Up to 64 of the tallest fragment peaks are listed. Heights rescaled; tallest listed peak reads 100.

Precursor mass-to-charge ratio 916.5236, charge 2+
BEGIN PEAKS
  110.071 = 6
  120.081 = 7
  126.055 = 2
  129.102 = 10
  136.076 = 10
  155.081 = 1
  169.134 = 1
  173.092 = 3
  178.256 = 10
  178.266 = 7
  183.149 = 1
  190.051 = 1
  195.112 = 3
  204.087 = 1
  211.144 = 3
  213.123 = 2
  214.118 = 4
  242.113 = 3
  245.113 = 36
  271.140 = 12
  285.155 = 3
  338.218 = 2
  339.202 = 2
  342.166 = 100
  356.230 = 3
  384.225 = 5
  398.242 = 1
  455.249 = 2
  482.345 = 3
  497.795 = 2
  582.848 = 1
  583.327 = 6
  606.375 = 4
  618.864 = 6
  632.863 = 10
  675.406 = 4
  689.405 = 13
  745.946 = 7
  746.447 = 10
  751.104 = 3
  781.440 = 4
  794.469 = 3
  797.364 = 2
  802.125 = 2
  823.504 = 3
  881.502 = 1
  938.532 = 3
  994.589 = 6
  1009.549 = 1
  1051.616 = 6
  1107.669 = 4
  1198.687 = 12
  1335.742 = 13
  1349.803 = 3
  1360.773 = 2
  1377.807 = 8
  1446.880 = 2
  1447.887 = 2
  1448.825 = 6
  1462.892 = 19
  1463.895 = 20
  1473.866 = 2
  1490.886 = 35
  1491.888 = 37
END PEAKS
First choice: VNGILHFIDRVLLPPE
Conf.: very strong, 99%
Mods: none
Calculated monoisotopic mass: 1831.0356 Da
Matched intensity: 81%
Bonds covered: 13 of 15
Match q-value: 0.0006
Source protein: Stabilin-1 (STAB1, Q9NY15)
Protein positions: 1697-1712
Organism: Homo sapiens
Observed mass: 1831.033 Da
Residues the ladder does not order: V1-N2, P15-E16
Fragment assignments: 110.071 = Imm-H, 120.081 = Imm-F, 183.149 = internal LP-CO, 195.112 = internal PP, 211.144 = internal LP, 214.118 = b2, 245.113 = y2, 271.140 = b3, 285.155 = internal NGI, 342.166 = y3, 356.230 = a4, 384.225 = b4, 398.242 = internal NGIL, 455.249 = y4, 482.345 = internal RVLL, 583.327 = b10(2+), 632.863 = b11(2+), 689.405 = b12(2+), 745.946 = b13(2+), 746.447 = b13(2+) 13C, 781.440 = b7, 794.469 = b14(2+), 823.504 = y7, 938.532 = y8, 1009.549 = b9, 1051.616 = y9, 1198.687 = y10, 1335.742 = y11, 1349.803 = a12, 1360.773 = b12-NH3, 1377.807 = b12, 1448.825 = y12, 1462.892 = a13, 1463.895 = a13 13C, 1473.866 = b13-NH3, 1490.886 = b13, 1491.888 = b13 13C

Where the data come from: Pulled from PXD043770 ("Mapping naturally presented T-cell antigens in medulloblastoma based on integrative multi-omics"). The sample material stems from Homo sapiens. Recorded for this sample: material: brain tumor tissue; clinical group: medulloblastoma; extract: HLA class II immunoprecipitation (Tü39 and L243). Protease treatment was omitted before the peptides were measured. Acquisition details: instrument Orbitrap Fusion Lumos, fragmentation HCD.